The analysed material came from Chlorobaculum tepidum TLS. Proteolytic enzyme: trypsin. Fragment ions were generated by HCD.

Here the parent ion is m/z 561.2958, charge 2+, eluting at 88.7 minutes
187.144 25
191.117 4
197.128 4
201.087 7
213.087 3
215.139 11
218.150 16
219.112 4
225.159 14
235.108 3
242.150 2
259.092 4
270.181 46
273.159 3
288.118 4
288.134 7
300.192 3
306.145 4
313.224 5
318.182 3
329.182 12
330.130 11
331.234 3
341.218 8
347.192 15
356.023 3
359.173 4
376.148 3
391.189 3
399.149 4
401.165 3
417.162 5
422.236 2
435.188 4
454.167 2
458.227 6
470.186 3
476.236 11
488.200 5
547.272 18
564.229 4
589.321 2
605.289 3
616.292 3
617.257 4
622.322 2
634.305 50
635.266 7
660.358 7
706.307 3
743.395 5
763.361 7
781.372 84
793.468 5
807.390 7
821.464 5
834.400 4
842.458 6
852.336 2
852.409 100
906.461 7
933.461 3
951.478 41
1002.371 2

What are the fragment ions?
218.15 y(2)+ +AK
347.19 y(3)+ +E
476.24 y(4)+ +E
547.27 y(5)+ +A
634.31 y(6)+ +S
781.37 y(7)+ +F
391.19 y(7)++
852.41 y(8)+ +A
951.48 y(9)+ +V
270.18 b(3)+ +GIV
341.22 b(4)+ +A
329.18 y(3)-H2O+
458.23 y(4)-H2O+
616.29 y(6)-H2O+
763.36 y(7)-H2O+
834.40 y(8)-H2O+
933.46 y(9)-H2O+
313.22 a(4)+
191.12 internal AF-CO
201.09 internal AE
219.11 internal AF
235.11 internal FS
259.09 internal EE
288.12 internal SAE
288.13 internal AFS-H2O
306.15 internal AFS
318.18 internal VAF
330.13 internal AEE
401.17 internal AEEA
417.16 internal SAEE
435.19 internal FSAE

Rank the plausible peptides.
* GIVAFSAEEAK 99%

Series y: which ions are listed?
y2, y3, y4, y5, y6, y7, y8 and y9.

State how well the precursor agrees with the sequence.
The calculated m/z is 561.2955, so the error is +0.5 ppm.